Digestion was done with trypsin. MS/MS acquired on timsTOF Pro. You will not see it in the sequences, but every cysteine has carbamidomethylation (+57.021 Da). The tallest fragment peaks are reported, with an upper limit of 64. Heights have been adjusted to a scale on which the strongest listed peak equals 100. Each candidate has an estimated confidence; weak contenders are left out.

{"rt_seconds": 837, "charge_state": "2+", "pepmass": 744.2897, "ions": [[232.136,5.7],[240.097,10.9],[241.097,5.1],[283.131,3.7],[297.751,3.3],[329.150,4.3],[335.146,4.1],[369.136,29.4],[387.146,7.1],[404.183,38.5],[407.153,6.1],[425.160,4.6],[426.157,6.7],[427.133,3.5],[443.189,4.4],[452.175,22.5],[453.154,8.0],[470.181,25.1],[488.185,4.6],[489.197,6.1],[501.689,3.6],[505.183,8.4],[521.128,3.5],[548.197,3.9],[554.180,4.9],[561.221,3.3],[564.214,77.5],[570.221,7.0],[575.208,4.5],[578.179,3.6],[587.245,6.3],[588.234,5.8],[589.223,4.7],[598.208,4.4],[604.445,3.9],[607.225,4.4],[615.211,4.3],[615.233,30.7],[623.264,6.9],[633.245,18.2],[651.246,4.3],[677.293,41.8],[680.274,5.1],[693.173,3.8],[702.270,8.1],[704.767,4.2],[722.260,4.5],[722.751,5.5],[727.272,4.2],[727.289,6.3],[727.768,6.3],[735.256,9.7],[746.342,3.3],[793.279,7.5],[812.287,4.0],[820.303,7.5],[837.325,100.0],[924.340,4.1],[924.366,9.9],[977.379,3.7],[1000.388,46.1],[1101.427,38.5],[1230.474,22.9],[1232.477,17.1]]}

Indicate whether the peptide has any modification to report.
Yes. Mods: deamidation on N10.

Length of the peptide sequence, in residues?
It has 12 residues.

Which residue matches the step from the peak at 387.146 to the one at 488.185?
Observed 101.039, residue mass 101.048, matched to threonine (T).

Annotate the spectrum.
[(232.136, "y2"), (404.183, "y4"), (564.214, "y5"), (677.293, "y6"), (837.325, "y7"), (1000.388, "y8"), (1101.427, "y9"), (1230.474, "y10"), (387.146, "b3"), (488.185, "b4"), (651.246, "b5"), (924.366, "b7"), (820.303, "y7-NH3"), (607.225, "y10-NH3^2+"), (240.097, "b2-H2O"), (369.136, "b3-H2O"), (470.181, "b4-H2O"), (633.245, "b5-H2O"), (793.279, "b6-H2O"), (554.180, "internal ETYC")]

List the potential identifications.
1) EQETYCICGN(+0.98)GR - 90%

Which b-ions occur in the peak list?
b3, b4, b5 and b7.

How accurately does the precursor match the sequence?
A theoretical m/z of 744.2981 puts the error at -11.3 ppm.